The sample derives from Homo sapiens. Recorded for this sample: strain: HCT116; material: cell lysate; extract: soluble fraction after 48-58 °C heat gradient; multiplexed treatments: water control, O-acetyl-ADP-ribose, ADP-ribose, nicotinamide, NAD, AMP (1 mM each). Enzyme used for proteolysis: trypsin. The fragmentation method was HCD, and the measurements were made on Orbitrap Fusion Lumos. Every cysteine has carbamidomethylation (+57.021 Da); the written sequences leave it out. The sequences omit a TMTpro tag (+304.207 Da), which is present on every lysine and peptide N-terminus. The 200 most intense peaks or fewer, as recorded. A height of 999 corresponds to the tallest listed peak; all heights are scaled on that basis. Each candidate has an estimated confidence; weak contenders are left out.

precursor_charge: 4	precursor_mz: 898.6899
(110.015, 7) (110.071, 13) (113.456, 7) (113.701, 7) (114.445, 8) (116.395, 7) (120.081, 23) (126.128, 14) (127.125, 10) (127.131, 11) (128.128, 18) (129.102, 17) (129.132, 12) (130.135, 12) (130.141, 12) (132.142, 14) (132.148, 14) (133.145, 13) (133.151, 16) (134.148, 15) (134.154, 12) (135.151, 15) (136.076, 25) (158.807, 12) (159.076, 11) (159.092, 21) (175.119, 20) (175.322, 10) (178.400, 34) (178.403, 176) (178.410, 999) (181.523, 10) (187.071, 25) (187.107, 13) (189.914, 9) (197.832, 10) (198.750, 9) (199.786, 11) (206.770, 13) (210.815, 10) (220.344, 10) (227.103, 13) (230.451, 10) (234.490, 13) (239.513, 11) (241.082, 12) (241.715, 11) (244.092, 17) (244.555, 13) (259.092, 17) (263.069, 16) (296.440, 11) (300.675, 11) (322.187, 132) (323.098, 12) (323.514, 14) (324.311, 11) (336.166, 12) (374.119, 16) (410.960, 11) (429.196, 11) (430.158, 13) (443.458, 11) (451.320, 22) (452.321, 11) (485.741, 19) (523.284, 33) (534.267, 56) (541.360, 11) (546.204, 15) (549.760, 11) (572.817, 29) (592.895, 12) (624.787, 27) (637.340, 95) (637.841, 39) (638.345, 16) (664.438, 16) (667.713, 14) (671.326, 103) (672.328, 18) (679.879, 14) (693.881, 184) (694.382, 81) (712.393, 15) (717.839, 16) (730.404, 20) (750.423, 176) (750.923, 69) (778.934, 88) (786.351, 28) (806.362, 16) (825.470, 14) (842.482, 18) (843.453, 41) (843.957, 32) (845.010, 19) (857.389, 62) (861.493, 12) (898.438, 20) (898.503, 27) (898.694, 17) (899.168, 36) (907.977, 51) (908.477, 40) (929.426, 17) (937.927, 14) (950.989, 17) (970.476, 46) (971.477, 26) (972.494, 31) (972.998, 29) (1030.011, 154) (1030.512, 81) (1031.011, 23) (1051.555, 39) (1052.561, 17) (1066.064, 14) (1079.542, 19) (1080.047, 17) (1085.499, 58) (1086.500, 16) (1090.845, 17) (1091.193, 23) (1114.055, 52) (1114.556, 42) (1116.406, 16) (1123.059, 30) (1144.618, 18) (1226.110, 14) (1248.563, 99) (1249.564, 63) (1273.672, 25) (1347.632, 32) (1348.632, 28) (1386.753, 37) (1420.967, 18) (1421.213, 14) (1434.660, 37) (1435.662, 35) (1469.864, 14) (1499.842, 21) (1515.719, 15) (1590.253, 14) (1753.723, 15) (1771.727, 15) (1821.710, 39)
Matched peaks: 175.12 (y1 +R), 322.19 (y2 +F), 534.27 (y4 +PD), 671.33 (y5 +H), 336.17 (y5^2+), 786.35 (y6 +D), 857.39 (y7 +A), 429.20 (y7^2+), 970.48 (y8 +I), 485.74 (y8^2+), 1085.50 (y9 +D), 1248.56 (y10 +Y), 624.79 (y10^2+), 1347.63 (y11 +V), 1434.66 (y12 +S), 717.84 (y12^2+), 523.28 (b7^2+), 1144.62 (b8 +V), 572.82 (b8^2+), 1273.67 (b9 +E), 637.34 (b9^2+), 1386.75 (b10 +L), 693.88 (b10^2+), 1499.84 (b11 +I), 750.42 (b11^2+), 778.93 (b12^2+ +G), 843.45 (b13^2+ +E), 907.98 (b14^2+ +E), 972.49 (b15^2+ +E), 1030.01 (b16^2+ +D), 1079.54 (b17^2+ +V), 1123.06 (b18^2+ +S), 1515.72 (y13-H2O), 1114.06 (b18-H2O^2+), 898.69 (precursor^4+), 159.08 (int. GE-CO), 187.07 (int. GE), 187.11 (int. VS), 241.08 (int. EE-H2O), 259.09 (int. EE), 374.12 (int. EED), 110.07 (immonium H), 120.08 (immonium F), 136.08 (immonium Y), 126.13 (reporter), 127.13 (reporter), 127.13 (reporter), 128.13 (reporter), 129.13 (reporter), 130.14 (reporter), 130.14 (reporter), 132.14 (reporter), 132.15 (reporter), 133.15 (reporter), 133.15 (reporter), 134.15 (reporter), 134.15 (reporter), 135.15 (reporter), 637.84 (b9^2+ isotope), 638.35 (b9^2+ 2nd isotope), 672.33 (y5 isotope), 694.38 (b10^2+ isotope), 750.92 (b11^2+ isotope), 843.96 (b13^2+ isotope), 908.48 (b14^2+ isotope), 971.48 (y8 isotope), 973.00 (b15^2+ isotope), 1030.51 (b16^2+ isotope), 1031.01 (b16^2+ 2nd isotope), 1080.05 (b17^2+ isotope), 1086.50 (y9 isotope), 1114.56 (b18-H2O^2+ isotope), 1249.56 (y10 isotope), 1348.63 (y11 isotope), 1435.66 (y12 isotope)
First choice: LRPSGDDVELIGEEEDVSVYDIADHPDFR
Conf.: very strong
Formula: C150[13C]7H240N38[15N]2O56; Calculated mass: 3590.7337 Da; Precursor error: -0.9 ppm; Cleavages seen: 21 of 28; Protein's organism: Homo sapiens; Order not shown by the fragments: L1-D7, P26-D27